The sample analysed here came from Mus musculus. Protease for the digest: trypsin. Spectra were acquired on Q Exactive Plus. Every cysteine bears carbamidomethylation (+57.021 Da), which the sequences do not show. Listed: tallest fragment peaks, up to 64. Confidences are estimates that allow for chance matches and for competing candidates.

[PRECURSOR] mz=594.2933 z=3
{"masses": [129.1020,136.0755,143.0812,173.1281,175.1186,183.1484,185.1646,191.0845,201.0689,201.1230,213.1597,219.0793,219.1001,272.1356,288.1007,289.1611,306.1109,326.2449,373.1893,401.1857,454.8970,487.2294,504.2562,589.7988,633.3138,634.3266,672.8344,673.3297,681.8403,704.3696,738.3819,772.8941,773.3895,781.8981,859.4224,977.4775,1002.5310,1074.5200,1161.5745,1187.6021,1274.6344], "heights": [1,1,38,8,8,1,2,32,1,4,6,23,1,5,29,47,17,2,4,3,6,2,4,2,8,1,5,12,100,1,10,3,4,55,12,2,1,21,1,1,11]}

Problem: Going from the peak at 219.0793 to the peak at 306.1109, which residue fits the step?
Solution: Difference 87.0316, in line with serine (S) (residue mass 87.0320).

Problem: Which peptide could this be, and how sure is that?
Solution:
  SMSLPSYRPLTSGDNR, firm

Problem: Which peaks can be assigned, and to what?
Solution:
136.0755 imm(Y)
173.1281 SL-CO internal
175.1186 y1
191.0845 a2
201.0689 b2-H2O
201.1230 SL internal
219.0793 b2
272.1356 y2-NH3
288.1007 b3-H2O
289.1611 y2
306.1109 b3
401.1857 b4-H2O
504.2562 PSYR internal
589.7988 y10²⁺
633.3138 y11²⁺
672.8344 y12-H2O²⁺
673.3297 y12-NH3²⁺
681.8403 y12²⁺
738.3819 y13²⁺
772.8941 y14-H2O²⁺
773.3895 y14-NH3²⁺
781.8981 y14²⁺
859.4224 y8

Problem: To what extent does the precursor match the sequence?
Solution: By calculation the m/z is 594.2931, which means an error of +0.4 ppm.

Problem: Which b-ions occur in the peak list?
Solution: b2 and b3.